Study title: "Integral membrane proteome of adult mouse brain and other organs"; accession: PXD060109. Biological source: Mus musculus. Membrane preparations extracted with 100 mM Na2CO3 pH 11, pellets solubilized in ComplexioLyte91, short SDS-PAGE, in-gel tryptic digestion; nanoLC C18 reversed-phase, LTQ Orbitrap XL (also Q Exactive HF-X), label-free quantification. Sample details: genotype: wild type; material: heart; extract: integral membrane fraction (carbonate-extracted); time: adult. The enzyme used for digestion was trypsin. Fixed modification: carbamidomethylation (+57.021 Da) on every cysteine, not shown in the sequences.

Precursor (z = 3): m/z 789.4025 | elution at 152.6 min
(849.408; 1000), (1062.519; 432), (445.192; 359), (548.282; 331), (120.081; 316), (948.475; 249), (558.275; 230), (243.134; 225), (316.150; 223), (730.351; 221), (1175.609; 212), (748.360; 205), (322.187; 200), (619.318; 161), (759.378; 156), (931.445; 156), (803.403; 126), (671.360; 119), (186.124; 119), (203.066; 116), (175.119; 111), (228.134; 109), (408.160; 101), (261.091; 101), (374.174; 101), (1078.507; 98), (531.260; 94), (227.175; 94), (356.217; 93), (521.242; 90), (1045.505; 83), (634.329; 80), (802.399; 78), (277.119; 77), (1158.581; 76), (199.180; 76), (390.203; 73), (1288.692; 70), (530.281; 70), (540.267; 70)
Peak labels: 175.119 is y1; 322.187 is y2; 548.282 is y4; 619.318 is y5; 748.360 is y6; 849.408 is y7; 948.475 is y8; 1062.519 is y9; 1175.609 is y10; 1288.692 is y11; 203.066 is b2; 316.150 is b3; 445.192 is b4; 558.275 is b5; 671.360 is b6; 802.399 is b7; 931.445 is b8; 1078.507 is b9; 531.260 is y4-NH3; 730.351 is y6-H2O; 1158.581 is y10-NH3; 540.267 is b5-H2O; 530.281 is a5; 199.180 is int. IL-CO; 227.175 is int. IL; 228.134 is int. LN; 243.134 is int. IE; 261.091 is int. ME; 277.119 is int. EF; 356.217 is int. IEI; 374.174 is int. LME; 390.203 is int. EFL; 408.160 is int. MEF; 521.242 is int. LMEF; 120.081 is imm F
Possible peptides:
  SDIEILMEFLLNVTT[Formyl]APEFR (fairly confident)
Formula: C107H168N24O34S
Calculated mass: 2365.1875 Da
Mass error: -0.8 ppm
Share of listed intensity explained: 92%
Bonds covered: 17 of 19
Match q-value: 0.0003
Protein's organism: Mus musculus